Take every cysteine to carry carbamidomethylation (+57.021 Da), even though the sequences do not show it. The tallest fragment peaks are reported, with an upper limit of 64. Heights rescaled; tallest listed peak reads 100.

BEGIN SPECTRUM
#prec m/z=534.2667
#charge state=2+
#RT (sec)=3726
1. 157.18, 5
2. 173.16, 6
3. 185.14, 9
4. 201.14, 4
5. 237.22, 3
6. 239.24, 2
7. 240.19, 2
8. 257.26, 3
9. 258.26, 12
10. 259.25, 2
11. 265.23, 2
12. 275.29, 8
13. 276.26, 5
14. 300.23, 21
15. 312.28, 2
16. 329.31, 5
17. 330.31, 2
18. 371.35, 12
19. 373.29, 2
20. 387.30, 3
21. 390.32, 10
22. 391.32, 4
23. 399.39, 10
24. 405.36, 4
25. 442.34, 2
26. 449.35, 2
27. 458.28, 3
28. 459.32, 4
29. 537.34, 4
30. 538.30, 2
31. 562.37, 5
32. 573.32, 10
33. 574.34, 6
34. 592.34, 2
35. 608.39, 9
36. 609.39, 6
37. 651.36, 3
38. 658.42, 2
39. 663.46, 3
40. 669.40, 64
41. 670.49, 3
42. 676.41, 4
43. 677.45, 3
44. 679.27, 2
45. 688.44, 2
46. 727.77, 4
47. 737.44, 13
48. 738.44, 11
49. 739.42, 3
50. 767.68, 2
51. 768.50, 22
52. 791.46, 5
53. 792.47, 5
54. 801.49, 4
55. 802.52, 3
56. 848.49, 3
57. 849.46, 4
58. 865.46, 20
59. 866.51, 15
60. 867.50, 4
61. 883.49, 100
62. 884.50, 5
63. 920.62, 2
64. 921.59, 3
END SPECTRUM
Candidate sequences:
* ALDVYTEEK, 0.99
Modifications: none
Elemental formula: C47H74N10O18
Calculated mass: 1066.5183 Da
Precursor mass error: +0.6 ppm
Explained intensity: 61%
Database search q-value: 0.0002
Protein: Glutamine amidotransferase (B9G79_01210, A0A1Z3N468)
Organism: Bdellovibrio bacteriovorus
Assigned peaks:
  276.26 y2
  405.36 y3
  669.40 y5
  768.50 y6
  883.49 y7
  185.14 b2
  300.23 b3
  399.39 b4
  562.37 b5
  663.46 b6
  792.47 b7
  921.59 b8
  258.26 y2-H2O
  387.30 y3-H2O
  651.36 y5-H2O
  865.46 y7-H2O
  157.18 a2
  371.35 a4
  670.49 y5 isotope
  884.50 y7 isotope

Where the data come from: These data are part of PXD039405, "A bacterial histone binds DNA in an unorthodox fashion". Sample conditions: organism: Bdellovibrio bacteriovorus; material: cells; extract: sucrose gradient top fraction (soluble cytosolic proteins); method: LTQ Orbitrap Velos, CID, 120 min stepped gradient. Enzyme used for proteolysis: trypsin. Note that fragmentation was by CID. Fragment tolerance: 0.5 m/z.